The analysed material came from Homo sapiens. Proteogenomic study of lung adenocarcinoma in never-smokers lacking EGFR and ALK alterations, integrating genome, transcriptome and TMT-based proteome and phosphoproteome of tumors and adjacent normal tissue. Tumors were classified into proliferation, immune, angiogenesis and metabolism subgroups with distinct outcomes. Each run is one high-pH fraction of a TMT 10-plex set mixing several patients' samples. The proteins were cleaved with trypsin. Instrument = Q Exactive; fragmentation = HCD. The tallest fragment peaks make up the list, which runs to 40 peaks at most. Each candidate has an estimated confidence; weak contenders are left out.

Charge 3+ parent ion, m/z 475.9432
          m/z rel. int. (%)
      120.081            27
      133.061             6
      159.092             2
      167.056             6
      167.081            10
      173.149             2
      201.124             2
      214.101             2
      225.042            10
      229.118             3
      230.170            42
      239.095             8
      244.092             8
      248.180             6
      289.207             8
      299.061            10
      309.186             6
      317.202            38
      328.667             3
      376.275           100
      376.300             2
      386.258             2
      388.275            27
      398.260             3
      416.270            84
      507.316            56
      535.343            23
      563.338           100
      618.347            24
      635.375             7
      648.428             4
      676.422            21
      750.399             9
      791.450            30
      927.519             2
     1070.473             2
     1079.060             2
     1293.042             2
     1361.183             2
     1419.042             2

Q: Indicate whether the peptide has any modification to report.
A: Yes, it bears a TMT 6/10/11-plex tag on the N-terminus and a TMT 6/10/11-plex tag on K8.

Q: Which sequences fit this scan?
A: [TMT6plex]-SVFLDQMK[TMT6plex]
Probability correct: 99%
Close rivals: none close

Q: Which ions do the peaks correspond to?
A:
120.08 → Imm-F
201.12 → int(LD-CO)
229.12 → int(LD)
230.17 → tag ion
244.09 → int(DQ)
289.21 → a1+
317.20 → b1+
376.28 → y1+
388.28 → a2+
398.26 → b2-H2O+
416.27 → b2+
507.32 → y2+
535.34 → a3+
563.34 → b3+
618.35 → y3-NH3+
635.38 → y3+
648.43 → a4+
676.42 → b4+
750.40 → y4+
791.45 → b5+

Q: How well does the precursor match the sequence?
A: -1.8 ppm, based on a calculated m/z of 475.9440.